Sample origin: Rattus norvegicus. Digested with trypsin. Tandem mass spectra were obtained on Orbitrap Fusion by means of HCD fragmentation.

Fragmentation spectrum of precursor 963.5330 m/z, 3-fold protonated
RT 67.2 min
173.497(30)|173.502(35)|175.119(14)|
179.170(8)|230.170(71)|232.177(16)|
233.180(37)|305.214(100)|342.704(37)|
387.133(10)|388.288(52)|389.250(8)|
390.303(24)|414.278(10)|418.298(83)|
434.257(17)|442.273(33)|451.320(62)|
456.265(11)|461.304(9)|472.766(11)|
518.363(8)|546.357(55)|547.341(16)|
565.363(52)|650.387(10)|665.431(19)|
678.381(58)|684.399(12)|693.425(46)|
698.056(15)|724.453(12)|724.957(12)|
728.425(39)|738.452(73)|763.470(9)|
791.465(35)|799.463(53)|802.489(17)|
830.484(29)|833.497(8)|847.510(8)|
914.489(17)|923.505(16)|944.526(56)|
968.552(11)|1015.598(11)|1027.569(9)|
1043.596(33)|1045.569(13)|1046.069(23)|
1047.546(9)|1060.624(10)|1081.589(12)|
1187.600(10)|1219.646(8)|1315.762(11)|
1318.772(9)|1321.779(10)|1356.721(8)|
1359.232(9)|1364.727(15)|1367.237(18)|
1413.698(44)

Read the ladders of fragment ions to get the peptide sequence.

In neutral form, the 3+ precursor at m/z 963.5330 has a mass of 2887.577 Da.

From a start of water plus a proton (19.018), the y ions read from the C-terminal end:
y1 451.320: +432.302 = K(+304.21)
y2 565.363: +114.043 = N
y3 728.425: +163.062 = Y
y4 799.463: +71.038 = A
y5 914.489: +115.026 = D
y6 1027.569: +113.080 = L/I
y7 1187.600: +160.031 = C(+57.02)
y9 1413.698: +226.098 = a gap consistent with E + P
What is left from the last y ion to MH+: 1474.89 = a stretch of undetermined residues

The b ions, taken from the N-terminus, build up from a proton (1.007):
b1 418.298: +417.291 = L/I with the terminal +304.21
b2 546.357: +128.059 = Q
b3 693.425: +147.068 = F
b4 830.484: +137.059 = H
b5 944.526: +114.042 = N
b6 1043.596: +99.070 = V

Given the precursor mass, the b ion at 1043.596 and the y ion at 1413.698 break bonds that are 432.30 apart: K(+304.21)

So far the sequence reads (tmtpro)-LQFHNVK(tmtpro)<gap 226.098>C(cam)LDAYNK(tmtpro), with masses in place of the unread parts. L stands for leucine or isoleucine, which have the same mass.

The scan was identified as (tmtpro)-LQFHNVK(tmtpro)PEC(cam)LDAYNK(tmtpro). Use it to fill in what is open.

226.098 Da is PE, whose residues add up to 226.095.
Its calculated mass is 2887.584 Da, and the precursor gives 2887.577.

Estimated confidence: firm, 99%
Fragment annotation:
m/z 305.214: whole tag
m/z 387.133: internal-PEC(cam)
m/z 390.303: a1
m/z 418.298: b1
m/z 451.320: y1
m/z 472.766: b5^2
m/z 518.363: a2
m/z 546.357: b2
m/z 565.363: y2
m/z 665.431: a3
m/z 693.425: b3
m/z 728.425: y3
m/z 738.452: b7^2
m/z 799.463: y4
m/z 802.489: a4
m/z 830.484: b4
m/z 914.489: y5
m/z 923.505: y10^2
m/z 944.526: b5
m/z 1015.598: a6
m/z 1027.569: y6
m/z 1043.596: b6
m/z 1045.569: b12^2
m/z 1046.069: b12^2 13C
m/z 1187.600: y7
m/z 1219.646: b15^2
m/z 1413.698: y9